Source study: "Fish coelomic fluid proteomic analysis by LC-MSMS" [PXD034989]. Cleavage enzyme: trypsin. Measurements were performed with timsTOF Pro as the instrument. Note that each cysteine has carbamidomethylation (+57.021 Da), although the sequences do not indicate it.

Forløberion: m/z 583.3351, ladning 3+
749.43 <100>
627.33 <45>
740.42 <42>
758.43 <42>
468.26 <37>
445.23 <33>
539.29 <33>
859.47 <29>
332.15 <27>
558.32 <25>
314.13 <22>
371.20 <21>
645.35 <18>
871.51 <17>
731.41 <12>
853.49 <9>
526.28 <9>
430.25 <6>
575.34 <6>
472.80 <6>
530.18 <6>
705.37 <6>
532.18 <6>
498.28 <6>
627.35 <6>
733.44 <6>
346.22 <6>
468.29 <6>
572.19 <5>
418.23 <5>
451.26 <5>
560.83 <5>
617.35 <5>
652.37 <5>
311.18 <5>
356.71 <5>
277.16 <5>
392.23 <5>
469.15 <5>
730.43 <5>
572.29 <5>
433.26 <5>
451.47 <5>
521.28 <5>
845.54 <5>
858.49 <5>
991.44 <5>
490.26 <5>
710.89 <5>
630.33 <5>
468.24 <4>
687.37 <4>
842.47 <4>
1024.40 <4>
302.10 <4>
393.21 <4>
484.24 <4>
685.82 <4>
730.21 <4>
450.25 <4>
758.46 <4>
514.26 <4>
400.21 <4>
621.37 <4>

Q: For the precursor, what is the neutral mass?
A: Neutral mass: 1746.983 Da; formula: (m/z − 1.00728) × 3.

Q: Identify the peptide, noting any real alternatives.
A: GHHILSLIQPIAPHSK [high, 99%]

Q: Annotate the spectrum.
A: y3 (371.20); y4 (468.26); y5 (539.29); y6 (652.37); y7 (749.43); b3 (332.15); b4 (445.23); b5 (558.32); b6 (645.35); b7 (758.43); b8 (871.51); y4-18 (450.25); y5-18 (521.28); y7-18 (731.41); y8-18 (859.47); y8-18^2 (430.25); b3-18 (314.13); b6-18 (627.33); b7-18 (740.42); b8-18 (853.49); a6 (617.35); a7 (730.43)

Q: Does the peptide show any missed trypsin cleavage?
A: No, none.

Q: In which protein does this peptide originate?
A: Alpha-2-macroglobulin-like (LOC110507159, A0A8C7UWG2, Oncorhynchus mykiss), residues 454 to 469; it is shared, with other genes numbering 1.

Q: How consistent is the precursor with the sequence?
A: Calculation gives m/z 583.3371, hence an error of -3.3 ppm.

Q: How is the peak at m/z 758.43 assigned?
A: m/z 758.43 = b7; the first 7 residues (GHHILSL), charge 1+.